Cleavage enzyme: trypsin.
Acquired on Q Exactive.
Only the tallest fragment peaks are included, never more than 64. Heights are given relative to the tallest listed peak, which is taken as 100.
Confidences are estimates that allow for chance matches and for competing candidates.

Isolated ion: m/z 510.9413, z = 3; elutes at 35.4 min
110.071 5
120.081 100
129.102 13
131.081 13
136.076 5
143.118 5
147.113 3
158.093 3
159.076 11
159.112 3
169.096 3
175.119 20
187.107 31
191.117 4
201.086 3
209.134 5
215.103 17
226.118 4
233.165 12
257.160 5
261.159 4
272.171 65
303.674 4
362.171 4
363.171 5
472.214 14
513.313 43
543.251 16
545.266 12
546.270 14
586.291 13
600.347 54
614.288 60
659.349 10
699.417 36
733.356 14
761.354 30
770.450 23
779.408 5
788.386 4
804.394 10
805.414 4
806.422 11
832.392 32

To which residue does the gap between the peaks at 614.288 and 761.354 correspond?
Spacing 147.066 -> phenylalanine (F), residue mass 147.068.

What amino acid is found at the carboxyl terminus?
Arginine [R].

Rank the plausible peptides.
- RAEDAAFAVSPQIR - 99%

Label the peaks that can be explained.
y1 175.119, y4 513.313, y4(2+) 257.160, y5 600.347, y6 699.417, y7 770.450, b4 472.214, b5 543.251, b6 614.288, b7 761.354, b8 832.392, y1-17 158.093, a6 586.291, a7 733.356, a8 804.394, int VS-28 159.112, int VS-18 169.096, int VS 187.107, int AE 201.086, int PQ 226.118, imm. F 120.081

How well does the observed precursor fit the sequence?
Calculation gives m/z 510.9390, hence an error of +4.6 ppm.

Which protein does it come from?
Metalloprotease PmbA (pmbA, A0A1B4PQ70, Burkholderia cepacia), residues 145 to 158 (not unique: other genes encoding it, 2).

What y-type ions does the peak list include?
y1, y4, y5, y6 and y7.

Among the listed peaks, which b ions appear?
b4, b5, b6, b7 and b8.